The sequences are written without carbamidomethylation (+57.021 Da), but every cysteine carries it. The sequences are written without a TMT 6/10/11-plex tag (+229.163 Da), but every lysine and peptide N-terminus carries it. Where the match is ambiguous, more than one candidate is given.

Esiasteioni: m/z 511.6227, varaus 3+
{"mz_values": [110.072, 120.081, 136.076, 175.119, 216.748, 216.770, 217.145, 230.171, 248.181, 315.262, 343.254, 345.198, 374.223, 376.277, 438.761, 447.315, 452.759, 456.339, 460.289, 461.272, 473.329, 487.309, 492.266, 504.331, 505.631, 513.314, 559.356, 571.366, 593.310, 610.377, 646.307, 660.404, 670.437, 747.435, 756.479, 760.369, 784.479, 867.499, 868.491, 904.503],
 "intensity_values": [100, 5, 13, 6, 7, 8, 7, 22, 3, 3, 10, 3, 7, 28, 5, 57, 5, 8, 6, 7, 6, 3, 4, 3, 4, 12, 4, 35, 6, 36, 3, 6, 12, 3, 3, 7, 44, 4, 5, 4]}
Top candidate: EQDSALTVATLR
Estimated confidence: 90%
Modifications: only the fixed ones
Molecular formula: C62[13C]4H114N17[15N]O23
Precursor error: +3.5 ppm
Cleavages seen: 5 of 11
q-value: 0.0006
Ions assigned: {"175.119": "y1", "230.171": "intact tag", "460.289": "y4", "559.356": "y5", "660.404": "y6", "760.369": "b5"}
Likely also present: LIDVNHYAK (3+, m/z 510.97): y1 376.277, y2 447.315, b2 456.339, b3 571.366, y3 610.377, b4 670.437, y4 747.435, b5 784.479

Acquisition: The sample derives from Rattus norvegicus. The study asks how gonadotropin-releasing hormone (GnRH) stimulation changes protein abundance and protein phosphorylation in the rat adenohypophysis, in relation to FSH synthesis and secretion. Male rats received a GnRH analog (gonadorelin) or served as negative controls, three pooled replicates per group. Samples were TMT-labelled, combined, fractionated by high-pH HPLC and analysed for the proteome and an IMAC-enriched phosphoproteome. Recorded for this sample: material: adenohypophysis; multiplexed conditions: negative control and GnRH (gonadorelin) treated. Protease: trypsin. Peptides were fragmented with HCD and the spectra were recorded on Q Exactive HF.